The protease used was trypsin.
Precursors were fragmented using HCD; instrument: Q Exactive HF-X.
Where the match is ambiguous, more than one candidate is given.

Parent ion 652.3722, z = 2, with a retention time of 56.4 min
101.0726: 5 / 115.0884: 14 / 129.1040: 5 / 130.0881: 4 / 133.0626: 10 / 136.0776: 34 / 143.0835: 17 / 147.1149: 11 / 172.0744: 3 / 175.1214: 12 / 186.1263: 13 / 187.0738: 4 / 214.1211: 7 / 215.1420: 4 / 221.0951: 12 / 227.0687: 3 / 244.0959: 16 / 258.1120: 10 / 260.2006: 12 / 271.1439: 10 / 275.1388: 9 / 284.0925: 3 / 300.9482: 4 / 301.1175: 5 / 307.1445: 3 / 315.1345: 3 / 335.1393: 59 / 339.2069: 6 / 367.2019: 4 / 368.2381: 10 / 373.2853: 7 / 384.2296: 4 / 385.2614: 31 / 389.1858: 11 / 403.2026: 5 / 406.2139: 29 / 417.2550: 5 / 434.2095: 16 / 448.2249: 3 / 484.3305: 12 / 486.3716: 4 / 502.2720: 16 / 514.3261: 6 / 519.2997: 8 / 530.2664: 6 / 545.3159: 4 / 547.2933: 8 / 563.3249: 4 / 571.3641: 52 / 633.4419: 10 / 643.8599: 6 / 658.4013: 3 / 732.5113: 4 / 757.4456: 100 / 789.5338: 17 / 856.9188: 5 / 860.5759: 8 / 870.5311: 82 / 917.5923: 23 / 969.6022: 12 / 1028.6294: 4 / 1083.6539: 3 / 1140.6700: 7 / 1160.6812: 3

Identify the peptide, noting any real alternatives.
1. YGNVLWSVPLR [99%]

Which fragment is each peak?
mz,ion
136.0776,immonium Y
172.0744,int GN
175.1214,y1+
186.1263,int NV-CO
214.1211,int NV
221.0951,b2+
271.1439,int GNV
307.1445,a3+
335.1393,b3+
368.2381,y3-NH3+
384.2296,int GNVL
385.2614,y3+
406.2139,a4+
434.2095,b4+
484.3305,y4+
519.2997,a5+
530.2664,b5-NH3+
547.2933,b5+
571.3641,y5+
643.8599,parent-NH3++
757.4456,y6+
870.5311,y7+
969.6022,y8+
1083.6539,y9+
1140.6700,y10+
Likely co-fragmented peptide: AADQGAGVFLIIK, 2+, precursor 651.88. Ions: b2+ 143.0835, y1+ 147.1149, b3+ 258.1120, y2+ 260.2006, y3+ 373.2853, y4+ 486.3716, y5+ 633.4419, y6+ 732.5113, y7+ 789.5338, y8+ 860.5759, y9+ 917.5923, y11+ 1160.6812